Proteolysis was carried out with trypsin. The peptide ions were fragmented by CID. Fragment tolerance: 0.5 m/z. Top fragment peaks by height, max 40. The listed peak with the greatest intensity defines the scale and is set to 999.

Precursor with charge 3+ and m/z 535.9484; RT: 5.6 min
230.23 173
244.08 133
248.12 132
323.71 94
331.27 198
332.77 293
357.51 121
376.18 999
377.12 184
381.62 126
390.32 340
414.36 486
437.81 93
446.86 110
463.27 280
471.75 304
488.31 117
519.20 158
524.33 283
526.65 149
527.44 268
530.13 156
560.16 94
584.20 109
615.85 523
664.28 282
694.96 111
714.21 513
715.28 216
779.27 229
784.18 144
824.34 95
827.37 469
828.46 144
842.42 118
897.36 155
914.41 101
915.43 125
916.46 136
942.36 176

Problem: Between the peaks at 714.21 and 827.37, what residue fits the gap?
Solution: The gap equals 113.16 and corresponds to leucine or isoleucine (L/I), which has a residue mass of 113.08.

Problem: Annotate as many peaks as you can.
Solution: 331.27: b1, 332.77: y3²⁺, 357.51: b5²⁺, 376.18: y1, 377.12: y1+i, 390.32: y4²⁺, 414.36: b6²⁺, 437.81: y5-H2O²⁺, 446.86: y5²⁺, 471.75: b7²⁺, 519.20: y2-NH3, 526.65: b8-H2O²⁺, 530.13: precursor-H2O³⁺, 615.85: b9²⁺, 664.28: y3, 714.21: b5, 715.28: b5+i, 779.27: y4, 827.37: b6, 828.46: b6+i, 942.36: b7

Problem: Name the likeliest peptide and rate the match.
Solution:
1. [TMT6plex]-TPDGNLDQC[Carbamidomethyl]K[TMT6plex] (very strong)